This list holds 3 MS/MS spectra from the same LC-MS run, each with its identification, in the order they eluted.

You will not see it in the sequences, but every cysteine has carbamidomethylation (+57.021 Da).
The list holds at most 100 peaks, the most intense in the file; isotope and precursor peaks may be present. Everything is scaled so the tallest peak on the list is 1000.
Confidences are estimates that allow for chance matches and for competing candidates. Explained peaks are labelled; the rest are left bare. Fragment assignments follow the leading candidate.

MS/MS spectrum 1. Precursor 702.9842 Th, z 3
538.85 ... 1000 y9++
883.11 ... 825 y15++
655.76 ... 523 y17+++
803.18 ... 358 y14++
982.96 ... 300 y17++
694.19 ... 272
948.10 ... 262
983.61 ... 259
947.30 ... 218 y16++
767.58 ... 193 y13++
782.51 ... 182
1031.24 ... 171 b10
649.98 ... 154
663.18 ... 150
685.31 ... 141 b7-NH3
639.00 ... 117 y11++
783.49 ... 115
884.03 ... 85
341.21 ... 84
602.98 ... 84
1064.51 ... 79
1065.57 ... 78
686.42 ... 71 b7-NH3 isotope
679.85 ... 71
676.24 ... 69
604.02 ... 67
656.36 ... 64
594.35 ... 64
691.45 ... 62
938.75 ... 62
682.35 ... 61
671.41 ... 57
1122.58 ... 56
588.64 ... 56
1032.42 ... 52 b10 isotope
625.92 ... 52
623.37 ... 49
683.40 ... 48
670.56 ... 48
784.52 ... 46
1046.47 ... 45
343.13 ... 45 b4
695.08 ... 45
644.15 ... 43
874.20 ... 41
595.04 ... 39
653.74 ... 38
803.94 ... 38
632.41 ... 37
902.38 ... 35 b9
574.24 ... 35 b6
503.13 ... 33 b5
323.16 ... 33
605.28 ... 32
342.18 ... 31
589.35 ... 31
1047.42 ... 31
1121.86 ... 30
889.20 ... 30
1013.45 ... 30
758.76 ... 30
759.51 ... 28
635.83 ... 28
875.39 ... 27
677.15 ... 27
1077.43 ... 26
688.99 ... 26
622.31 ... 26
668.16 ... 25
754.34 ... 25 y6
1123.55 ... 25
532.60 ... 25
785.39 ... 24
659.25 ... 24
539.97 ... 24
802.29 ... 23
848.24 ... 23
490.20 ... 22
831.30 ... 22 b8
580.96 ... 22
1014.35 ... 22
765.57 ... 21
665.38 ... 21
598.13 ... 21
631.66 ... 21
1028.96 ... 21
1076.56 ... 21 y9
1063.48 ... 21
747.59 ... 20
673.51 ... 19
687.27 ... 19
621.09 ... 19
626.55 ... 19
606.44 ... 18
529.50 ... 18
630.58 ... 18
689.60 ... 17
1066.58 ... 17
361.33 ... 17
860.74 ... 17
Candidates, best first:
- AAAECAQEAEPPKSEESFR [very high]
Mods: only the fixed ones | Calculated monoisotopic mass: 2105.9324 Da | Precursor mass error: -0.8 ppm | Cleavages seen: 9 of 18 | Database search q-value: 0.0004 | Protein match: Protein unc-13 homolog A (Unc13a, Q62768) | Neutral mass: 2105.931 Da | Order taken from the database: Q7-E8, P11-K13, S14-R19

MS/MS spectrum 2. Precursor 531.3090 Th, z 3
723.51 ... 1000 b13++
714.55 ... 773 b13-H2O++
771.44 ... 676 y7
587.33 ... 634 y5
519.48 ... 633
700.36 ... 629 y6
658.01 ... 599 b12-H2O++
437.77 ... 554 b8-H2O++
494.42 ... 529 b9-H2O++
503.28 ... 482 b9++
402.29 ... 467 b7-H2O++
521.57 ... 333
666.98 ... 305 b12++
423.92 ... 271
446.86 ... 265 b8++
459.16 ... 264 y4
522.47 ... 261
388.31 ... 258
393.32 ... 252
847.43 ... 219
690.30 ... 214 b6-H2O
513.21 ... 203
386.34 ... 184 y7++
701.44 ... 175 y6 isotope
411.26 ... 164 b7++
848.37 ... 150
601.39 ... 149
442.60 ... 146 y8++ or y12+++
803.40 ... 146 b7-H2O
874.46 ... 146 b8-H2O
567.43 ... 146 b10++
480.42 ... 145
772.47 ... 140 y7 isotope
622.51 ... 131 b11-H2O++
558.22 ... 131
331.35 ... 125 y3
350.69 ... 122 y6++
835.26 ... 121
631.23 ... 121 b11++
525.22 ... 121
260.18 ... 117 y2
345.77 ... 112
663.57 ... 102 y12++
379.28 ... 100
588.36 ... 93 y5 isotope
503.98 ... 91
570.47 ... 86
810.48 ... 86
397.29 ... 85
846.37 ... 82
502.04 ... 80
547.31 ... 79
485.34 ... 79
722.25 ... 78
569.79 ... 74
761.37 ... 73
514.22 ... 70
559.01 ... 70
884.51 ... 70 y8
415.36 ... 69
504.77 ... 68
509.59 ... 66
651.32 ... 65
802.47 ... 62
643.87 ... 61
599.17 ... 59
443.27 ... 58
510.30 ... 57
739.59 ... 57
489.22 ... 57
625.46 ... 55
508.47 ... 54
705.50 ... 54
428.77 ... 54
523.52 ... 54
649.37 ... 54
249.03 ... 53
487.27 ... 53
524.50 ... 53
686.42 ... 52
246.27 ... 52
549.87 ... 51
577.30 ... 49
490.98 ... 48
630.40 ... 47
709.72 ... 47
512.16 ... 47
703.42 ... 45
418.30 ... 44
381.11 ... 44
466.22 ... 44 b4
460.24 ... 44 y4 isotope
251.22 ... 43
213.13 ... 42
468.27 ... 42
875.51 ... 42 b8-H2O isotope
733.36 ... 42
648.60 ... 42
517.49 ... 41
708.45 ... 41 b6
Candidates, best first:
- EHKAEILALQQALK [very high]
Mods: none | Calculated monoisotopic mass: 1590.9093 Da | Precursor mass error: -2.6 ppm | Cleavages seen: 10 of 13 | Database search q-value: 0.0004 | Neutral mass: 1590.905 Da | Order taken from the database: E1-H2, K3-A4, E5-I6

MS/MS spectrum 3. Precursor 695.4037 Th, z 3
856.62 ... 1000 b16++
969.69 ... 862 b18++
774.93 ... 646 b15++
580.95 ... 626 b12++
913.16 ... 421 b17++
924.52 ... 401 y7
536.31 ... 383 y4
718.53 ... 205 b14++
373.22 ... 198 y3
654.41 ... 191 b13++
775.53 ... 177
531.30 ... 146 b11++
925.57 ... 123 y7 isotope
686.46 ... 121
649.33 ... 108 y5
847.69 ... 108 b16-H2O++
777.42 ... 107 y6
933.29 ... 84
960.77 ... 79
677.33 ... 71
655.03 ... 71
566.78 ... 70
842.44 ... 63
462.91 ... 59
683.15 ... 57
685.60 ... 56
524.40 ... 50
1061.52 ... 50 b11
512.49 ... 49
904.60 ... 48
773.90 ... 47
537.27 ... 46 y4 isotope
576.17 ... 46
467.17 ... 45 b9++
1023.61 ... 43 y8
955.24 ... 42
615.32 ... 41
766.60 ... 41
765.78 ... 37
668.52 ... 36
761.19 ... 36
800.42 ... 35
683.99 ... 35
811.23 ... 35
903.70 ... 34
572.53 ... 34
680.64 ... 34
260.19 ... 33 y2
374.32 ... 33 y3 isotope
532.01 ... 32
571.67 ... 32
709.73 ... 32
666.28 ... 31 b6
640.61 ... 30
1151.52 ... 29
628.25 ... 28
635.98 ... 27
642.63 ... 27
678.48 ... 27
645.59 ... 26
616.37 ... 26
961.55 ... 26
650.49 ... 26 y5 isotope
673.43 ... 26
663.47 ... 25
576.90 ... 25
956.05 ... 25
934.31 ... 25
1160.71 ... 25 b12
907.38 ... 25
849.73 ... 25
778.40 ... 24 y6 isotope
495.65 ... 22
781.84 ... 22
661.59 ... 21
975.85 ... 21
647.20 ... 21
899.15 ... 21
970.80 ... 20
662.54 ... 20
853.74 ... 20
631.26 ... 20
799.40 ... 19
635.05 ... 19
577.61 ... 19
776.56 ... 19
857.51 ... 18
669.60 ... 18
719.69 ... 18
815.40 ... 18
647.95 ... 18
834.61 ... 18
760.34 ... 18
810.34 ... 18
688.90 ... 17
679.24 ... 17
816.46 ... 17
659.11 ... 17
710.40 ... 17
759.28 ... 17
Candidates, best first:
- NSLTHIPGIGAVFQIYIIK [very high]
Mods: none | Calculated monoisotopic mass: 2083.1830 Da | Precursor mass error: +3.0 ppm | Cleavages seen: 10 of 18 | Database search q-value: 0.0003 | Neutral mass: 2083.189 Da | Order taken from the database: N1-I6, P7-I9, G10-A11

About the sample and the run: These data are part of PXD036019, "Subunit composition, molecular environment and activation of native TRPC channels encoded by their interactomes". Organisms in this study: Mus musculus and Rattus norvegicus. The sample: material: brain plasma membrane-enriched fraction; extract: solubilised in ComplexioLyte CL-91. Proteolysis: trypsin. MS2 resolution: low (0.5 m/z tolerance).